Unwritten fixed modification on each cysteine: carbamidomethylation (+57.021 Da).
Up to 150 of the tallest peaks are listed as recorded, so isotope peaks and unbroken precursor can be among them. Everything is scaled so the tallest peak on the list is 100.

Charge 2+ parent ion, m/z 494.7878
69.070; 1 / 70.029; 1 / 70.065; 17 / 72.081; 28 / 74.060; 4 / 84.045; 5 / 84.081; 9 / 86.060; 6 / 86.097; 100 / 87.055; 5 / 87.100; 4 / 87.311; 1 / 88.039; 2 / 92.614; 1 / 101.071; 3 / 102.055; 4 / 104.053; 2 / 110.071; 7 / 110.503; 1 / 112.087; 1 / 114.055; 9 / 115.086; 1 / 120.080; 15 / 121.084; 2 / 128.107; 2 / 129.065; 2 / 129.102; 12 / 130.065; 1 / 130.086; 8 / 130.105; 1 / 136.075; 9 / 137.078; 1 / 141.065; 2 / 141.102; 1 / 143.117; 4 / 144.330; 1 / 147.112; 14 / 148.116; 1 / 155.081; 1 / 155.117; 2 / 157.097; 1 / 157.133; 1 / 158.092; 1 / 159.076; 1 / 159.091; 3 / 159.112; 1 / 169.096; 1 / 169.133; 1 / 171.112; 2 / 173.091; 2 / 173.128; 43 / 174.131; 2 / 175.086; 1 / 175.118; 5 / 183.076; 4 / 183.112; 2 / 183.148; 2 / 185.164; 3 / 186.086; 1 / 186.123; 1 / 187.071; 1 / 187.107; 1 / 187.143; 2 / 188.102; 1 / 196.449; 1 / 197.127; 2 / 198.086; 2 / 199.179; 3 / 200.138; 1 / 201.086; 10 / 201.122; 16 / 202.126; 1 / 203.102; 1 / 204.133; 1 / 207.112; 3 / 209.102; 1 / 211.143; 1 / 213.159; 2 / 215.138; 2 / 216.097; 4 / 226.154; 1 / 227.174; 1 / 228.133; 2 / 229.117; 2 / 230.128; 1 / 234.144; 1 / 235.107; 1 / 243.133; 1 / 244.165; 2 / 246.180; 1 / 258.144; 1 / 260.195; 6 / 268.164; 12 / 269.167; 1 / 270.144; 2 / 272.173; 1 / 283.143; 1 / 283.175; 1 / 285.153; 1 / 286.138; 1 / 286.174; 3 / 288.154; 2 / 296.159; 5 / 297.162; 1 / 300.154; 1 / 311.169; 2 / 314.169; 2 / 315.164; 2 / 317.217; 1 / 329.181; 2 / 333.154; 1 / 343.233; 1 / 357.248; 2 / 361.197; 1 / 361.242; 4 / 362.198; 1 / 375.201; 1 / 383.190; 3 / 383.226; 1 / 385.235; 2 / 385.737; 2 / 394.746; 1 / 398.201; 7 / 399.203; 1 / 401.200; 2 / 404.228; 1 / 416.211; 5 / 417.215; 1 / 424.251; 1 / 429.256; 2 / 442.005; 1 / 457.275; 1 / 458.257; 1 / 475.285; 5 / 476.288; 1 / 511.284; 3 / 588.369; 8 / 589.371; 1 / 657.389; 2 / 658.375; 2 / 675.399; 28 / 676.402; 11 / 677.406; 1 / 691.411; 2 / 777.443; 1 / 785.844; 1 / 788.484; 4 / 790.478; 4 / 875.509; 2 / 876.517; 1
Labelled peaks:
y1 +K 147.11
y2 +I 260.20
y3 +T 361.24
y4 +N 475.29
y5 +L 588.37
y6 +S 675.40
y7 +L 788.48
y7++ 394.75
y8 +S 875.51
b1 +(ac)-A 114.06
b2 +S 201.09
b3 +L 314.17
b4 +S 401.20
y1-H2O 129.10
y1-NH3 130.09
y3-H2O 343.23
y4-H2O 457.28
y4-NH3 458.26
y6-H2O 657.39
y6-NH3 658.38
y8-H2O++ 429.26
b2-H2O 183.08
b3-H2O 296.16
b4-H2O 383.19
a1 86.06
a2 173.09
a3 286.17
int SL-CO 173.13
int SL-H2O 183.11
int TI-CO 187.14
int NT-CO 188.10
int TI-H2O 197.13
int NT-H2O 198.09
int LN-CO 200.14
int SL 201.12
int TI 215.14
int NT 216.10
int LN 228.13
int SLS-H2O 270.14
int SLS 288.15
int LNT-H2O 311.17
int SLN 315.16
int LNT 329.18
int SLNT 416.21
imm(T) 74.06
imm(K-NH3) 84.08
imm(L/I) 86.10
imm(N) 87.06
imm(L/I) isotope 87.10
y1-H2O isotope 130.11
y1 isotope 148.12
int SL-CO isotope 174.13
int SL isotope 202.13
b3-H2O isotope 297.16
int SLNT isotope 417.22
y4 isotope 476.29
y5 isotope 589.37
y6 isotope 676.40
y6 2nd isotope 677.41
y8 isotope 876.52
Best hit: (ac)-ASLSLNTIK (prob. 99%)
Modified residues: acetylation on the N-terminus
Cleavages seen: 8 of 8
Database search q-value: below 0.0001
Protein: Acyl-coenzyme A thioesterase 13 (ACOT13, A0A671U2R4)
Organism: Sparus aurata
Measured neutral mass: 987.561 Da
Stretches of unproven order: none

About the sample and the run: Sample from Sparus aurata. The sample: material: skin mucus; treatment: hypoxia. The digestion used trypsin. MS/MS acquired on Q Exactive.